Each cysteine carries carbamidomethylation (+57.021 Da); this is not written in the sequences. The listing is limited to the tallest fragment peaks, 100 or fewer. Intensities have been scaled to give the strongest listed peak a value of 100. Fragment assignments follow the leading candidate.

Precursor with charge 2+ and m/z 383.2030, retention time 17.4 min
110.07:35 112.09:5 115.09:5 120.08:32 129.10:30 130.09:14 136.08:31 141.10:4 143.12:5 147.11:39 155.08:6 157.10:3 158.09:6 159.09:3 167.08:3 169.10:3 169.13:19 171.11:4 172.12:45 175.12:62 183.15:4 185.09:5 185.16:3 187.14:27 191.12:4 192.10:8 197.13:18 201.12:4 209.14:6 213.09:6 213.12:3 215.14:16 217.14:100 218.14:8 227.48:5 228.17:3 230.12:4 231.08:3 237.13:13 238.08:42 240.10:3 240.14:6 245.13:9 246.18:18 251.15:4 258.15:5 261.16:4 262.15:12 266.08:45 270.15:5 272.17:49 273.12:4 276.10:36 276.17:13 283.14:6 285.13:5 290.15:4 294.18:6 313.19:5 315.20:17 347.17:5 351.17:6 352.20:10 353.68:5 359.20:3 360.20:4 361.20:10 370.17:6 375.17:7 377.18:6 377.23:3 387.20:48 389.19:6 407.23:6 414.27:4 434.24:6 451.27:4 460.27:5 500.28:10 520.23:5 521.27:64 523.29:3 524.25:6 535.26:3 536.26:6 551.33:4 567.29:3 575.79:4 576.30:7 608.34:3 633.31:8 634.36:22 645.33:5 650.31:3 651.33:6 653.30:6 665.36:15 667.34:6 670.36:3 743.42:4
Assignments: y1-18 129.10 | y1-17 130.09 | y1 147.11 | a2 217.14 | y2-18 228.17 | int ISG-18 240.14 | b2 245.13 | y2 246.18 | int ISG 258.15 | int SGM 276.10 | y3-17 360.20 | int SGMV 375.17 | y3 377.23 | b4 389.19 | y4 434.24 | b5 520.23 | y5 521.27 | y6 634.36
First choice: MISGMVK - confident, 99%
Formula: C32H60N8O9S2; Monoisotopic mass: 764.3925 Da; Matched intensity: 31%; Bonds covered: 6 of 6; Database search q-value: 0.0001; Measured neutral mass: 764.391 Da

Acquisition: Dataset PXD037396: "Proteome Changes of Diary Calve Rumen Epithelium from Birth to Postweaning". Source organism: Bos taurus. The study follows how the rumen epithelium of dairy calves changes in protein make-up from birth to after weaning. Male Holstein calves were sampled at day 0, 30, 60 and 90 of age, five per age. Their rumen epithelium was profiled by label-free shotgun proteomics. The protease used was trypsin. Instrument: Q Exactive HF; fragmentation: HCD.